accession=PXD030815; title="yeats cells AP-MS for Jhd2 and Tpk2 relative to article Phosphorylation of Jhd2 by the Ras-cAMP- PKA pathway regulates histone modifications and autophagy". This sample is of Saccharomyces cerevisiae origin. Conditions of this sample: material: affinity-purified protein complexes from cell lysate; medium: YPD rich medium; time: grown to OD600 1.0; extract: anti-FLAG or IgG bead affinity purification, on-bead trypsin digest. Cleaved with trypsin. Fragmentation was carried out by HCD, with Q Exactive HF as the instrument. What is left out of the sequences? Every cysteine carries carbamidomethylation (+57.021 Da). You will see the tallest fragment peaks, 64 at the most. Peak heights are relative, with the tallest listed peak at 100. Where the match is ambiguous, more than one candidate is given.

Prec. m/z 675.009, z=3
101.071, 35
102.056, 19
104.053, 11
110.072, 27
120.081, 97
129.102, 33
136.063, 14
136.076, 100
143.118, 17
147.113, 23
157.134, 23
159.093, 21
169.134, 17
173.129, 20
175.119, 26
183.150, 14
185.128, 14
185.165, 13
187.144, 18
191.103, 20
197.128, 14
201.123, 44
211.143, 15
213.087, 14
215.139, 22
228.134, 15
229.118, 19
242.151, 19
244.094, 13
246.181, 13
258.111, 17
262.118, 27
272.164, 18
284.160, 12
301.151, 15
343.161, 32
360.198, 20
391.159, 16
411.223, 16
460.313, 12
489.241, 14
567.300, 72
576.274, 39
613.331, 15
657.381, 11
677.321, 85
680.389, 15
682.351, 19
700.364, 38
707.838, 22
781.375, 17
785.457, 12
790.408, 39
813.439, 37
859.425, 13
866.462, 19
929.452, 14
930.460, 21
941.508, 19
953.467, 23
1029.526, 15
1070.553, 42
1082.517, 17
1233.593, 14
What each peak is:
ion	m/z
imm Q	101.071
imm E	102.056
imm Y	136.076
y1	175.119
y3	360.198
y4	489.241
y5	576.274
b5	613.331
y6	677.321
b6-H2O	682.351
b6	700.364
a7	785.457
y7	790.408
b7	813.439
b15-NH3++	859.425
b8	941.508
y8	953.467
b9	1070.553
y9	1082.517
Best hit: IRDDISIQEYLTSEANR [0.99]
Chemical formula: C85H139N25O32; Calculated monoisotopic mass: 2022.0018 Da; Cleavages seen: 11 of 16; Neutral mass: 2022.005 Da; Specificity: one end was not made by the enzyme